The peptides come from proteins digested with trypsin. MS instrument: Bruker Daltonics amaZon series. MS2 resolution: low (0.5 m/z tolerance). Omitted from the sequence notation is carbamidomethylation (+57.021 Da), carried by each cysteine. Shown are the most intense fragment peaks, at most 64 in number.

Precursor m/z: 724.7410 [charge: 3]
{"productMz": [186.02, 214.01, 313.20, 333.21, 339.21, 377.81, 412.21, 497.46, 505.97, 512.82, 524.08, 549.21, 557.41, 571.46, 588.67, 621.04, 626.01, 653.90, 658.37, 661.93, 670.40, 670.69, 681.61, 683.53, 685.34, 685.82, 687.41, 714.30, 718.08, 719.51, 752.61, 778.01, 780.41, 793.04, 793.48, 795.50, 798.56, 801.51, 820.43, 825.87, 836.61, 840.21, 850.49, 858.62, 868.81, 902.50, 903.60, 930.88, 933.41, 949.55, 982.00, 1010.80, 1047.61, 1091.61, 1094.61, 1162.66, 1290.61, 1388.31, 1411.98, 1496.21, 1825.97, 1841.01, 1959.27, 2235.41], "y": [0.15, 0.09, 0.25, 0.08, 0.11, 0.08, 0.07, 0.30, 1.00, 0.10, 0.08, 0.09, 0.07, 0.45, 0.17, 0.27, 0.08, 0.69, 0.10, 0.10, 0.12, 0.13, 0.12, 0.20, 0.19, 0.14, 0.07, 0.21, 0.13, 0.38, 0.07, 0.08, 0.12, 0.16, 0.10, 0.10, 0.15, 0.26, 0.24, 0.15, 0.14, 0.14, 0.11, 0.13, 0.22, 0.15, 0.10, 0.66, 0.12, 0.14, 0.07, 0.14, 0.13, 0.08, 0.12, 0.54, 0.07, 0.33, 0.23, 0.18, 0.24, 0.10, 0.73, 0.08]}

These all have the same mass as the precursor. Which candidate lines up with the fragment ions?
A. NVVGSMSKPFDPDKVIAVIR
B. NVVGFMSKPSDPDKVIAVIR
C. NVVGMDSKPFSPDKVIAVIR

Answer: A, NVVGSMSKPFDPDKVIAVIR.

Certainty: near certain
Annotated peaks: y5 571.46, y6 670.69, y7 798.56, y9 1010.80, y9++ 505.97, y12++ 685.34, y17++ 930.88, y17+++ 621.04, y18 1959.27, y18+++ 653.90, b2 214.01, b3 313.20, b10 1047.61, b11 1162.66, b15++ 801.51, b7-NH3 658.37